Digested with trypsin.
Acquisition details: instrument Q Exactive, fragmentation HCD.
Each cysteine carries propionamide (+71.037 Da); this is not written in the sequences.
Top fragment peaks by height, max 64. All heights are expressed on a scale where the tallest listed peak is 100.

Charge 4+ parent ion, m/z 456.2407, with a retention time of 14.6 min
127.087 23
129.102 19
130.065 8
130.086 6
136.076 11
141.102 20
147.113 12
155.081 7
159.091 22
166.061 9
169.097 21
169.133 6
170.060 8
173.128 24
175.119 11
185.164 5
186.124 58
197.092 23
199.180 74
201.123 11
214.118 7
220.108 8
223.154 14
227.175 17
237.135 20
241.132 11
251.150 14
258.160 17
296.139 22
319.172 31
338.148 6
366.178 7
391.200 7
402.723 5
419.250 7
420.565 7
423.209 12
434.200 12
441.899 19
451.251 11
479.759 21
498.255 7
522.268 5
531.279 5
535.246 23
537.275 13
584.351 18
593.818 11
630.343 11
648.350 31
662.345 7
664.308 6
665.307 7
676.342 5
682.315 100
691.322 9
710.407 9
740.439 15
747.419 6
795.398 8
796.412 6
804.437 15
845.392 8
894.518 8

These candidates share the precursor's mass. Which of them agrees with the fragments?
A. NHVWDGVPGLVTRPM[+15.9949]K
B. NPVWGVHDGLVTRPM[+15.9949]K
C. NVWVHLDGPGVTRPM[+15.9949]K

Answer: C

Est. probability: 99%
Matched peaks:
m/z 129.10: y1-H2O
m/z 130.09: y1-NH3
m/z 147.11: y1
m/z 159.09: imm(W)
m/z 186.12: a2
m/z 197.09: b2-NH3
m/z 214.12: b2
m/z 366.18: internal HLD
m/z 391.20: y3
m/z 402.72: y7++
m/z 419.25: y8-CH4SO++
m/z 441.90: y12+++
m/z 451.25: y8++
m/z 479.76: y9++
m/z 537.28: y10++
m/z 584.35: y5-CH4SO
m/z 593.82: y11++
m/z 630.34: y5-H2O
m/z 648.35: y5
m/z 662.35: y12++
m/z 740.44: y7-CH4SO
m/z 747.42: y6
m/z 796.41: y14-NH3++
m/z 804.44: y7
m/z 894.52: y9-CH4SO